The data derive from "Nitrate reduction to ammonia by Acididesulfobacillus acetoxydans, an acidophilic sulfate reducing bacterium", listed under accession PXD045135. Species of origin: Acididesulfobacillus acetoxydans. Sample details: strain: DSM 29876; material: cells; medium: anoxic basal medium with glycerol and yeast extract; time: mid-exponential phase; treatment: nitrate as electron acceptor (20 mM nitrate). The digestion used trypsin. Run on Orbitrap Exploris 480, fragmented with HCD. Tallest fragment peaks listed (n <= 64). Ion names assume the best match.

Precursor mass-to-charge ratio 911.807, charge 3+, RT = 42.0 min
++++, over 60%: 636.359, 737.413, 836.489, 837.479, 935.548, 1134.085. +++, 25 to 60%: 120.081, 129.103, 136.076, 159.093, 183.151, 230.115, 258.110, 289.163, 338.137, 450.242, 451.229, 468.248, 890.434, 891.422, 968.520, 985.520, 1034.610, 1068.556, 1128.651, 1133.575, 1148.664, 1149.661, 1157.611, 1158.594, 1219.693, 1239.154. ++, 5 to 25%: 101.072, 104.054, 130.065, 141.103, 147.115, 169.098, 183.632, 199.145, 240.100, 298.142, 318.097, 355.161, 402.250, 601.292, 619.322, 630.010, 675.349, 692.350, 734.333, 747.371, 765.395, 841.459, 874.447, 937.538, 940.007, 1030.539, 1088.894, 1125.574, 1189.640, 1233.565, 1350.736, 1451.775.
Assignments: 289.163: y3 +GGR; 402.250: y4 +I; 636.359: y6 +PH; 737.413: y7 +T; 836.489: y8 +V; 935.548: y9 +V; 1034.610: y10 +V; 1148.664: y11 +N; 1219.693: y12 +A; 1350.736: y13 +M; 1451.775: y14 +T; 1133.575: y21(2+); 258.110: b2 +QE; 355.161: b3 +P; 468.248: b4 +L; 765.395: b7 +PAE; 619.322: y6-NH3; 240.100: b2-H2O; 338.137: b3-NH3; 450.242: b4-H2O; 451.229: b4-NH3; 747.371: b7-H2O; 101.072: a1; 230.115: a2; 141.103: internal PA-CO; 169.098: internal PA; 199.145: internal VV; 298.142: internal PAE; 734.333: internal PFWTMA; 104.054: immonium M; 120.081: immonium F; 159.093: immonium W; 1149.661: y11 iso1
Putative peptide: QEPLPAESPFWTMANVVVTPHIGGR
Estimated probability: 0.99
PTMs: none | Theoretical neutral mass: 2732.3745 Da | Backbone bonds with an ion: 15 of 24 | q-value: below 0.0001 | Taxon: Acididesulfobacillus acetoxydans | Precursor neutral mass: 2732.399 Da